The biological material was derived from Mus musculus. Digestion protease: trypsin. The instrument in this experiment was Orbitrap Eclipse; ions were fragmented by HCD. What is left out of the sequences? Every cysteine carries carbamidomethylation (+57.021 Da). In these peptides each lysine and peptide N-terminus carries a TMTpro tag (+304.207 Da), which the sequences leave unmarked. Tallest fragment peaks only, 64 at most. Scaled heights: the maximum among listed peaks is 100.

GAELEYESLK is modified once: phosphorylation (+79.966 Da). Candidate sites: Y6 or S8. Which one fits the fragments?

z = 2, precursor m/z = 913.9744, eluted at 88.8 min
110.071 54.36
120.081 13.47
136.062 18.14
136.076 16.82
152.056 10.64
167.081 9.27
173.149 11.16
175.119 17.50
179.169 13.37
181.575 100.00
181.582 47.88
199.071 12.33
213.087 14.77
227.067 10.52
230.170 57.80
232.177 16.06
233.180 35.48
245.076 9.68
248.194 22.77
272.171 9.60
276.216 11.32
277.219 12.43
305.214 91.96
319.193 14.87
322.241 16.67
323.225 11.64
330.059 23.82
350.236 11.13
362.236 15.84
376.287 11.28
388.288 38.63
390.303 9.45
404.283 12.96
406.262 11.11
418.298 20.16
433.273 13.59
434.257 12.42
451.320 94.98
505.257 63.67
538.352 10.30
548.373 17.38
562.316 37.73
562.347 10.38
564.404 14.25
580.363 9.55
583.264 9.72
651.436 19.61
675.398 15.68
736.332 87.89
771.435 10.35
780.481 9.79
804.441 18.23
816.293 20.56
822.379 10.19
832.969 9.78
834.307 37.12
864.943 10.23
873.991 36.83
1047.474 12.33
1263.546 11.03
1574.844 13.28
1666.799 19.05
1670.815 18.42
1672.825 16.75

The answer is Y6, corresponding to GAELEY[Phospho]ESLK. y3 at 651.436, y4 at 780.481 and b6 at 1047.474 will fit Y6 but will not fit S8.

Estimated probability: 99%
Fragment matches: 451.32 (y1); 305.21 (tag ion); 562.32 (b3); 651.44 (y3); 804.44 (b5); 136.08 (Y immonium); 362.24 (b1); 675.40 (b4); 564.40 (y2); 433.27 (b2); 1047.47 (b6); 1263.55 (b8); 780.48 (y4)